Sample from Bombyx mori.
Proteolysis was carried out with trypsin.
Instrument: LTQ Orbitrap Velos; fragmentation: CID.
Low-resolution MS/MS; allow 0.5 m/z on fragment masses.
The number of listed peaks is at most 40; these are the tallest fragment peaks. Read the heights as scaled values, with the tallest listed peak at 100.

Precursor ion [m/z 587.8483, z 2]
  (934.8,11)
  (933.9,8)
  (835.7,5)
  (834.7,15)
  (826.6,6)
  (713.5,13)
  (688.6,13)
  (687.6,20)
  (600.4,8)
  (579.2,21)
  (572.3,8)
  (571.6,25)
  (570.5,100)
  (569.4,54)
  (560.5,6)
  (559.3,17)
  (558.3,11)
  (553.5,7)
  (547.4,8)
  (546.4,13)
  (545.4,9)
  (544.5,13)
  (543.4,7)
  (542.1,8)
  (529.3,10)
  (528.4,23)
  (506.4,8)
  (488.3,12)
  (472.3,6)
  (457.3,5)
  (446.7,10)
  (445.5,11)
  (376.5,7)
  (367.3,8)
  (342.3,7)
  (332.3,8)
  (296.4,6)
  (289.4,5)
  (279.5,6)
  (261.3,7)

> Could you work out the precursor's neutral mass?
A neutral mass of 1173.682 Da follows from (m/z − 1.00728) × 2.

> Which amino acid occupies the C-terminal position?
The residue is lysine (K).

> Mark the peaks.
y2 261.3, y3 332.3, y4 445.5, y5 558.3, y6 687.6, y7 834.7, b4 488.3, b5-NH3 600.4, b6-NH3 713.5, b7-NH3 826.6, prec-H2O^2 579.2, y7 isotope 835.7

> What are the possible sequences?
QLVFELLANK [99%]